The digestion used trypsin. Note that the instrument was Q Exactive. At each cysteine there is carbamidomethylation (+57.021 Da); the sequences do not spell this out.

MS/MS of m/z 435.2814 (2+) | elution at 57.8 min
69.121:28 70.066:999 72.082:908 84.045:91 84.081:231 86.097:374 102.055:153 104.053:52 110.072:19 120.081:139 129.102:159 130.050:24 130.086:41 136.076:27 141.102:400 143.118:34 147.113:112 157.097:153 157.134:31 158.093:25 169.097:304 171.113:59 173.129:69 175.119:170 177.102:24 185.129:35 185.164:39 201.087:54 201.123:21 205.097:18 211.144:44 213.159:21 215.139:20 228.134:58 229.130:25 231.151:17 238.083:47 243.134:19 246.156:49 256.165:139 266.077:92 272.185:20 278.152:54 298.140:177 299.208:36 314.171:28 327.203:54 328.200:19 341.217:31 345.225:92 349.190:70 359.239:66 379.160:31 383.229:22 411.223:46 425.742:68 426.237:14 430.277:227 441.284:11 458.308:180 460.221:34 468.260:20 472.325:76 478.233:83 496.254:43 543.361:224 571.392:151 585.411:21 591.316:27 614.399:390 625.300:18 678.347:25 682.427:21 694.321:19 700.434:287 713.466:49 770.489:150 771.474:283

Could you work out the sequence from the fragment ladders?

The 2+ precursor ion, m/z 435.2814, has neutral mass 868.548 Da.

y fragments, read from the C-terminus, starting with one water and one proton (19.018):
y1 175.119: +156.101 = R
y2 246.156: +71.037 = A
y3 359.239: +113.083 = L/I
y4 430.277: +71.038 = A
y5 543.361: +113.084 = L/I
y6 614.399: +71.038 = A
y7 713.466: +99.067 = V
y8 770.489: +57.023 = G
Beyond the last y ion, up to the whole peptide (MH+): 99.07 = V

b series, reading in from the N-terminus, initial value a proton (1.007):
b ion 157.097: +156.090 = possibly R, or G + V
b ion 256.165: +99.068 = V
b ion 327.203: +71.038 = A

Answer: the peptide is VGVAIALAR, with calculated mass 868.549 Da. Caveat: nothing in these steps tells L from I.

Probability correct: 99%
Assigned peaks:
- 175.119: y1 +R
- 246.156: y2 +A
- 359.239: y3 +L
- 430.277: y4 +A
- 543.361: y5 +I
- 272.185: y5²⁺
- 614.399: y6 +A
- 713.466: y7 +V
- 770.489: y8 +G
- 157.097: b2 +VG
- 256.165: b3 +V
- 327.203: b4 +A
- 158.093: y1-NH3
- 229.130: y2-NH3
- 129.102: a2
- 299.208: a4
- 228.134: internal-GVA
- 341.217: internal-GVAI
- 72.082: immonium V
- 86.097: immonium L/I
Likely interfering peptide: KYGFESLEAMK, charge 3, m/z 434.88; its peaks: y1 147.113, y2 278.152, y3 349.190, y4 478.233, b4 496.254, y5 591.316, b5 625.300, y6 678.347